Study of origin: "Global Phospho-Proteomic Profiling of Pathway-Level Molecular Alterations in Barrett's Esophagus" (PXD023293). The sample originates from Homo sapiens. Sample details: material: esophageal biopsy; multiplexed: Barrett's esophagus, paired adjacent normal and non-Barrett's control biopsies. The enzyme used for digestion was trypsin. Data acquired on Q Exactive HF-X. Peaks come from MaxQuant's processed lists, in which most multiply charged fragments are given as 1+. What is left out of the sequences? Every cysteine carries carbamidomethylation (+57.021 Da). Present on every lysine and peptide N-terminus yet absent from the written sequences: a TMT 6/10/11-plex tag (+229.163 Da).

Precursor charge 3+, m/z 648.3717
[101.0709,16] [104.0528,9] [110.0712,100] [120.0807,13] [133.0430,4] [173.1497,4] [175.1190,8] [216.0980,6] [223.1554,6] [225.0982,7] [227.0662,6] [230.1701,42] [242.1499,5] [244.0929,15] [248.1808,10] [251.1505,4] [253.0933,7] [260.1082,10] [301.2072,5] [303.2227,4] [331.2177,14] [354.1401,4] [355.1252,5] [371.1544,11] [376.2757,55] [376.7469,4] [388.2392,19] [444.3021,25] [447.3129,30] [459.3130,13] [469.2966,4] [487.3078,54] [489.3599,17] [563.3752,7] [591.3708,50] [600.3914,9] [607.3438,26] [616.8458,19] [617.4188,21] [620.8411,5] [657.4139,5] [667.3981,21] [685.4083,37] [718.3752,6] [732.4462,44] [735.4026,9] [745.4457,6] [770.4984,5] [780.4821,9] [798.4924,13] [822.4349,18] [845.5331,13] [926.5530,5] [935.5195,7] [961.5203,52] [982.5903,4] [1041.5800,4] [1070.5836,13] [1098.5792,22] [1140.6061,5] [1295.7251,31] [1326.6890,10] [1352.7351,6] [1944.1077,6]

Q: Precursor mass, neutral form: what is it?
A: That works out to 1942.093 Da: (m/z − 1.00728) × 3.

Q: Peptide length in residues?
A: Length: 13 residues.

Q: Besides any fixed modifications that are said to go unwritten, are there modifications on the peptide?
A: No, there is none to report.

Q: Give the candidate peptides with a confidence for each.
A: TLFPGTDHIDQLK
Estimated probability: 0.99
Other candidates: none found

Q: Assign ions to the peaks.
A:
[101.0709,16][Q immonium] [104.0528,9][n/a] [110.0712,100][H immonium] [120.0807,13][F immonium] [133.0430,4][n/a] [173.1497,4][n/a] [175.1190,8][n/a] [216.0980,6][int(DQ-CO)] [223.1554,6][int(HI-CO)] [225.0982,7][int(DH-CO)] [227.0662,6][n/a] [230.1701,42][tag ion] [242.1499,5][int(QL)] [244.0929,15][int(DQ)] [248.1808,10][n/a] [251.1505,4][int(HI)] [253.0933,7][int(DH)] [260.1082,10][n/a] [301.2072,5][n/a] [303.2227,4][a1] [331.2177,14][b1] [354.1401,4][int(TDH)] [355.1252,5][n/a] [371.1544,11][int(PGTD)] [376.2757,55][y1] [376.7469,4][n/a] [388.2392,19][n/a] [444.3021,25][b2] [447.3129,30][n/a] [459.3130,13][n/a] [469.2966,4][n/a] [487.3078,54][n/a] [489.3599,17][y2] [563.3752,7][a3] [591.3708,50][b3] [600.3914,9][y3-NH3] [607.3438,26][n/a] [616.8458,19][n/a] [617.4188,21][y3] [620.8411,5][n/a] [657.4139,5][n/a] [667.3981,21][n/a] [685.4083,37][n/a] [718.3752,6][n/a] [732.4462,44][y4] [735.4026,9][n/a] [745.4457,6][b5] [770.4984,5][n/a] [780.4821,9][n/a] [798.4924,13][n/a] [822.4349,18][n/a] [845.5331,13][y5] [926.5530,5][n/a] [935.5195,7][n/a] [961.5203,52][b7] [982.5903,4][y6] [1041.5800,4][n/a] [1070.5836,13][a8] [1098.5792,22][b8] [1140.6061,5][n/a] [1295.7251,31][n/a] [1326.6890,10][b10] [1352.7351,6][y10] [1944.1077,6][n/a]

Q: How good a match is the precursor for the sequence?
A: The theoretical value, m/z 648.3716, yields a relative error of +0.2 ppm.